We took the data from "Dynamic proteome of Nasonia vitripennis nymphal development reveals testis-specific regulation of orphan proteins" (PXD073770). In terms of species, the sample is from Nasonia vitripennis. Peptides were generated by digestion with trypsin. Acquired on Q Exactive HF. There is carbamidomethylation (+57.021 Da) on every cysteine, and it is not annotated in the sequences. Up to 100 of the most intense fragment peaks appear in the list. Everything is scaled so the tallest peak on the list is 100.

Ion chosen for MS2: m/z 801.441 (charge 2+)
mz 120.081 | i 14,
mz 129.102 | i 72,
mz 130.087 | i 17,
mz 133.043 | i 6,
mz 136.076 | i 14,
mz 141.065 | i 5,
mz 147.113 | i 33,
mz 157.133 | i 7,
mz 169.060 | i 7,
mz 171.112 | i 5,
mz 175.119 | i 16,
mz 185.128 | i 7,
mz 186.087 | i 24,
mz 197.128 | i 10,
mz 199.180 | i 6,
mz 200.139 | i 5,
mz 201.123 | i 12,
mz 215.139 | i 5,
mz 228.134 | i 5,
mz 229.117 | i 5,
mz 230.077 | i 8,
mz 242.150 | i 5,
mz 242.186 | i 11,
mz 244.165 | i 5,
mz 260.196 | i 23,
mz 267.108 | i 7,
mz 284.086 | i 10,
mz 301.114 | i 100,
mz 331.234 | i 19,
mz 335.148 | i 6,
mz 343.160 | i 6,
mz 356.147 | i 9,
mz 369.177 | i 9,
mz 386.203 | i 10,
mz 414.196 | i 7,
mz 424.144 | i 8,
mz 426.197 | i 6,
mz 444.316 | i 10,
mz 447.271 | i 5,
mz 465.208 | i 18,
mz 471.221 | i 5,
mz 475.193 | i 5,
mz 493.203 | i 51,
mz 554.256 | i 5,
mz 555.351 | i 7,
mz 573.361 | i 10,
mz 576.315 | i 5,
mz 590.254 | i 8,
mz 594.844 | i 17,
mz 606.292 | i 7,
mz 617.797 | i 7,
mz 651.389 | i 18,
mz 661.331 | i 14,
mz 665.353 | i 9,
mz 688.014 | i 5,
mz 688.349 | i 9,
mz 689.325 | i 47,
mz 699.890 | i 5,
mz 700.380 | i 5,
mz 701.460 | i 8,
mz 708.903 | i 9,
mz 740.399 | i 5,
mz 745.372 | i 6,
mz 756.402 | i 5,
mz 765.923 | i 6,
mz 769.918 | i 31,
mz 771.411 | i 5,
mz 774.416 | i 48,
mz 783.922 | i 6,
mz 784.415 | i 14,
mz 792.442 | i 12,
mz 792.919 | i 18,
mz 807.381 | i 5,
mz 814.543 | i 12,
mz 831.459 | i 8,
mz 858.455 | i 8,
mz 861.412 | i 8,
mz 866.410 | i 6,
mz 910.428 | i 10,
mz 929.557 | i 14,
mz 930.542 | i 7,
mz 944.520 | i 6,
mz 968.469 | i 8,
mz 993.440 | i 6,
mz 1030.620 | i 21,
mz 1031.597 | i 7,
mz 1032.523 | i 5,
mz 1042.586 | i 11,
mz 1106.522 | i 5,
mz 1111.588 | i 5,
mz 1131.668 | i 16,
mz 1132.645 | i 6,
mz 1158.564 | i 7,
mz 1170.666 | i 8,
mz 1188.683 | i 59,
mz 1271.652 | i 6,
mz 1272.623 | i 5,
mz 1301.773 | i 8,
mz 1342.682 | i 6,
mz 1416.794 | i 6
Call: ANDLGTTDLKEIALK
Confidence: 99%
Monoisotopic mass: 1600.8672 Da; Explained intensity: 54%; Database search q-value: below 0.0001; Precursor neutral mass: 1600.867 Da; Residues the ladder does not order: none
Annotation:
147.11,y1
260.20,y2
331.23,y3
444.32,y4
573.36,y5
701.46,y6
814.54,y7
929.56,y8
1030.62,y9
1131.67,y10
1188.68,y11
594.84,y11^2
1301.77,y12
651.39,y12^2
1416.79,y13
708.90,y13^2
765.92,y14^2
186.09,b2
301.11,b3
414.20,b4
471.22,b5
1158.56,b11
1271.65,b12
1342.68,b13
129.10,y1-H2O
130.09,y1-NH3
242.19,y2-H2O
555.35,y5-H2O
1170.67,y11-H2O
699.89,y13-H2O^2
700.38,y13-NH3^2
169.06,b2-NH3
284.09,b3-NH3
554.26,b6-H2O
386.20,a4
792.44,precursor-H2O^2
792.92,precursor-NH3^2
157.13,int IA-CO
171.11,int LG
185.13,int IA
201.12,int DL-CO
229.12,int DL
230.08,int ND
343.16,int NDL